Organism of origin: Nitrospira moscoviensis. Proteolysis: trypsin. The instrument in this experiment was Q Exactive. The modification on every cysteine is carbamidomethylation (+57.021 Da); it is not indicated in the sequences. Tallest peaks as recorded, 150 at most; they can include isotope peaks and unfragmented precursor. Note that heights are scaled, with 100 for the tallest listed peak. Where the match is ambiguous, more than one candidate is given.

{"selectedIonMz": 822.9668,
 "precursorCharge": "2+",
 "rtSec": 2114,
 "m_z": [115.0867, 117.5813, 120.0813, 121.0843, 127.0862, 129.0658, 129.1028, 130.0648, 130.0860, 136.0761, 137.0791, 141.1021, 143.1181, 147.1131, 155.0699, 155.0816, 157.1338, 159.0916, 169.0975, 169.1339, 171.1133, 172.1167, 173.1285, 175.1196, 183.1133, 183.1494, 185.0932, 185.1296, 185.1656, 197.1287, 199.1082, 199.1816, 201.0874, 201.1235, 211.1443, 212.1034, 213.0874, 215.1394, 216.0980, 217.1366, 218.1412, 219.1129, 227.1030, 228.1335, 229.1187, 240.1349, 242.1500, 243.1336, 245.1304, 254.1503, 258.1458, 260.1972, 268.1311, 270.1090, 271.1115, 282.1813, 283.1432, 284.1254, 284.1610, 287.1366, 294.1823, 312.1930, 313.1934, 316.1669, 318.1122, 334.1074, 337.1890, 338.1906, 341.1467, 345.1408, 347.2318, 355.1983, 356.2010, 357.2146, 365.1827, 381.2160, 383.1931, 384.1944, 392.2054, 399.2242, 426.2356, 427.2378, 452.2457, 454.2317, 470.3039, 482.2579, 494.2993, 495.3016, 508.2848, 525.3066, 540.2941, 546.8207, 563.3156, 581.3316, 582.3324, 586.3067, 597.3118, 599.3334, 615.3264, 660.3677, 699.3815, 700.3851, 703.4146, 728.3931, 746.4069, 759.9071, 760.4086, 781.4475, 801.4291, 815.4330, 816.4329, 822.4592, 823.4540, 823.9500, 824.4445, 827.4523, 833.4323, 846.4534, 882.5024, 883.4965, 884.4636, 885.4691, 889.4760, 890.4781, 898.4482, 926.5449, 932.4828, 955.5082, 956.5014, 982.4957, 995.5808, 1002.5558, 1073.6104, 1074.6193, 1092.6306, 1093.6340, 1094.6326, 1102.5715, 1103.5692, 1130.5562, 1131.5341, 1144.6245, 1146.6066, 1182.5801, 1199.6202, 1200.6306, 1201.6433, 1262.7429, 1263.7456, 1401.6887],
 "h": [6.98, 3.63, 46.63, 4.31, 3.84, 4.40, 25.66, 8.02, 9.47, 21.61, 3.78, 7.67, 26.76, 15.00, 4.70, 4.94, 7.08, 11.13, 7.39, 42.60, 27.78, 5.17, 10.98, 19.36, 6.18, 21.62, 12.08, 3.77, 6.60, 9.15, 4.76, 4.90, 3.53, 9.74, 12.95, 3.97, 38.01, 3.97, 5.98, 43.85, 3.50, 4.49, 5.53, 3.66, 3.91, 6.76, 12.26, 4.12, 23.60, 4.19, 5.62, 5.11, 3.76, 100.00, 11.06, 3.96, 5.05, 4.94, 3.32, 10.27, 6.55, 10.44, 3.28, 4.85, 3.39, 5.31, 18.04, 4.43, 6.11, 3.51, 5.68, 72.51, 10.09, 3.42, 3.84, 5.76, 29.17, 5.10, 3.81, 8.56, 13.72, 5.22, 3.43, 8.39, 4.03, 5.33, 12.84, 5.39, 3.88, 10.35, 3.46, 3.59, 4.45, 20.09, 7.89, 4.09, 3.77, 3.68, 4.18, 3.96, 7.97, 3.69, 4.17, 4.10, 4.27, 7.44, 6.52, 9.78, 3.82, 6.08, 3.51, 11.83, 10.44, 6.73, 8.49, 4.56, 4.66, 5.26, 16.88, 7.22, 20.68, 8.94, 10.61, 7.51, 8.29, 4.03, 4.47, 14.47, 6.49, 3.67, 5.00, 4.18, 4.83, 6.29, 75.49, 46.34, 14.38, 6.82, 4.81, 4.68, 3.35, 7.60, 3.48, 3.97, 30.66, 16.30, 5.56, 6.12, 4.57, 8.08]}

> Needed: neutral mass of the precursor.
By the relation M = (m/z − 1.00728) × 2, M is 1643.919 Da.

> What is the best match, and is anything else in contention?
VAPDGLPITSISFSLK, 99%

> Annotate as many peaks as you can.
270.1090 int. PDG; 1092.6306 y10+; 355.1983 a4+; 120.0813 imm. F; 1093.6340 y10+ isotope; 383.1931 b4+; 171.1133 b2+; 143.1181 a2+; 129.1028 y1-H2O+; 581.3316 y5+; 882.5024 y8+; 147.1131 y1+; 1094.6326 y10+ 2nd isotope; 494.2993 y4+; 271.1115 int. PDG isotope; 312.1930 int. PIT; 356.2010 a4+ isotope; 781.4475 y7+; 130.0860 y1-NH3+; 399.2242 int. PITS; 582.3324 y5+ isotope; 294.1823 int. PIT-H2O; 1074.6193 y10-H2O+; 1262.7429 y12+; 341.1467 int. APDG; 347.2318 y3+; 495.3016 y4+ isotope; 172.1167 b2+ isotope; 260.1972 y2+; 384.1944 b4+ isotope; 995.5808 y9+; 284.1254 int. APD; 1263.7456 y12+ isotope; 563.3156 y5-H2O+; 121.0843 imm. F isotope; 365.1827 b4-H2O+; 546.8207 y10++; 313.1934 int. PIT isotope